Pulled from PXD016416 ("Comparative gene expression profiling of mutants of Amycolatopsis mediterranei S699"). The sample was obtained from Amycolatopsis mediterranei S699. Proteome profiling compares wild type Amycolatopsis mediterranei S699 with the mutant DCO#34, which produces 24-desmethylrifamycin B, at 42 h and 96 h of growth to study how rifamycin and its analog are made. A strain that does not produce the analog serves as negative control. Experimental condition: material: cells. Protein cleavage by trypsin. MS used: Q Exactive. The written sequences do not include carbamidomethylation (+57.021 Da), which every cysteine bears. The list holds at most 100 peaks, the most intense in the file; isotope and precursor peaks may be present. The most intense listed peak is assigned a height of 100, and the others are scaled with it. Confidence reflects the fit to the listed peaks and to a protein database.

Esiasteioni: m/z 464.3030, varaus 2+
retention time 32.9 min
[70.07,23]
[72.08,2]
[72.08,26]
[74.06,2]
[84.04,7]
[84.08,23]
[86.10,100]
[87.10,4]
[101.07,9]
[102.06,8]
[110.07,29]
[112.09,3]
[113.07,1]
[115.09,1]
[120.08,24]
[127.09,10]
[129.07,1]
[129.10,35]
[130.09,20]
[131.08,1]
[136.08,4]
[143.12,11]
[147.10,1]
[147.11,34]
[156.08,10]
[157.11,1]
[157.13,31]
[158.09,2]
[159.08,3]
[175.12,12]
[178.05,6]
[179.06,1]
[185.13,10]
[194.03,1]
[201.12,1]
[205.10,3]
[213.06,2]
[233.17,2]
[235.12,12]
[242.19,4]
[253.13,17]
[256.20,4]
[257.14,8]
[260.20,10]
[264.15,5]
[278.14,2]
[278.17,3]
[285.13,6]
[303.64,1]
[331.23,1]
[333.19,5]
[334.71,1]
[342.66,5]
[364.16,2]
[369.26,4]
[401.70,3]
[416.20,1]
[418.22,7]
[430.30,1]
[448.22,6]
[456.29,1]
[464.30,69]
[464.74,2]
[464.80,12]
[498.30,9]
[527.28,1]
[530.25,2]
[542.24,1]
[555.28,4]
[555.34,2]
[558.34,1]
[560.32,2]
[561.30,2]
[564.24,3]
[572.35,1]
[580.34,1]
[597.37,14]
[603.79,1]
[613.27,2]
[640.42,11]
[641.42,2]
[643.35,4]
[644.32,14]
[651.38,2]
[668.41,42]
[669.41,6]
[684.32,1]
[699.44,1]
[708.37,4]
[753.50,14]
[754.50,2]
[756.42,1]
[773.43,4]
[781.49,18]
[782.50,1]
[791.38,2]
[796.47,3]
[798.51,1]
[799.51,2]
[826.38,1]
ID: RLVEVALK 0.98
PTMs: none
Formula: C42H78N12O11
Calculated mass: 926.5913 Da
Mass error: +0.2 ppm
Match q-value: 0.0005
Protein: 4-hydroxy-3-methylbut-2-enyl diphosphate reductase (ispH, A0A9R0P5P7)
Location: 249-256
Precursor neutral mass: 926.591 Da
Annotation: {"147.11": "y1", "260.20": "y2", "331.23": "y3", "430.30": "y4", "369.26": "b3", "498.30": "b4", "597.37": "b5", "668.41": "b6", "334.71": "b6++", "781.49": "b7", "129.10": "y1-H2O", "130.09": "y1-NH3", "242.19": "y2-H2O", "580.34": "b5-NH3", "651.38": "b6-NH3", "640.42": "a6", "753.50": "a7", "464.30": "p++", "72.08": "imm. V", "84.04": "imm. E-H2O", "84.08": "imm. K-NH3", "86.10": "imm. L/I", "102.06": "imm. E", "112.09": "imm. R-NH3", "87.10": "imm. L/I M+1", "464.80": "p++ M+1", "641.42": "a6 M+1", "669.41": "b6 M+1", "754.50": "a7 M+1", "782.50": "b7 M+1"}
Likely also present: RFNHEFLDSAR [z=3] - y1 175.12, y3 333.19, b3 418.22, y4 448.22, b4 555.28, y5 561.30, b5 684.32, y6 708.37